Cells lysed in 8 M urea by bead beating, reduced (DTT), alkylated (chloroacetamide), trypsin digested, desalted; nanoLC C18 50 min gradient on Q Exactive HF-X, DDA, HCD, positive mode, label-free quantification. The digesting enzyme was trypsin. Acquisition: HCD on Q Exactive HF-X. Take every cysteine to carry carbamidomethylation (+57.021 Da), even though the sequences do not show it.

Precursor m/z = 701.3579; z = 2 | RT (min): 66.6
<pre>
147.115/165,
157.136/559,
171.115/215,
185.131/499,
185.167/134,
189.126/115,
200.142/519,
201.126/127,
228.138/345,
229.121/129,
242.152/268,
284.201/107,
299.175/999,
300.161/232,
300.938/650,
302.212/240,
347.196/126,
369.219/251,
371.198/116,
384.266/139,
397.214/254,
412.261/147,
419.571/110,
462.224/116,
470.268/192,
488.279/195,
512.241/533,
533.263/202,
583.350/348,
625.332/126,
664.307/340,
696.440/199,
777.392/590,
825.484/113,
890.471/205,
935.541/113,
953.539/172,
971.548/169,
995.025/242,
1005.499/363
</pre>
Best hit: [-17.0265]-QTALDILMADAEK, near certain
Chemical formula: C60H100N14O22S | Calculated mass: 1400.6857 Da | Bonds covered: 8 of 12 | Protein match: YlaN family protein (RAK27_16795, A0AAW9JXJ4) | Order taken from the database: Q1-L4, A11-E12
Fragment assignments: y1 at 147.115 | internal ALD at 300.161 | y3 at 347.196 | a4 at 369.219 | b4 at 397.214 | y4 at 462.224 | b5 at 512.241 | y5 at 533.263 | b6 at 625.332 | y6 at 664.307 | y7 at 777.392 | y8 at 890.471 | y9 at 1005.499